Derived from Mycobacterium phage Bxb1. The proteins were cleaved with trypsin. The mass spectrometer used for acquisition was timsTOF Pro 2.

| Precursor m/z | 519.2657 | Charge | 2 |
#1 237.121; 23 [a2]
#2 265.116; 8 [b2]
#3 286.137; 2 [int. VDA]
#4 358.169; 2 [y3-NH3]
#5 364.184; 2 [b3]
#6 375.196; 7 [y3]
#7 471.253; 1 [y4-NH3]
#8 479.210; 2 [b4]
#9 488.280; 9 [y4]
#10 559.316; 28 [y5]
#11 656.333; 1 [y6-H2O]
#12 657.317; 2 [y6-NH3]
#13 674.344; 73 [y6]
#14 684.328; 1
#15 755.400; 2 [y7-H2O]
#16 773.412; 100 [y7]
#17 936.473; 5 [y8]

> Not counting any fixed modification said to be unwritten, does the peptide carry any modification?
None.

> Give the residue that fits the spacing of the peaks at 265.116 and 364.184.
The residue matching the gap of 99.068 is valine (V), residue mass 99.068.

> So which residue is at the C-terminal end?
The residue is arginine (R).

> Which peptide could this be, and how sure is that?
#1 TYVDAIAER	near certain, 99%

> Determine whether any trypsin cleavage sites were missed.
No.

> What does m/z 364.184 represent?
Identity of m/z 364.184: b3 - the first 3 residues (TYV), charge 1+.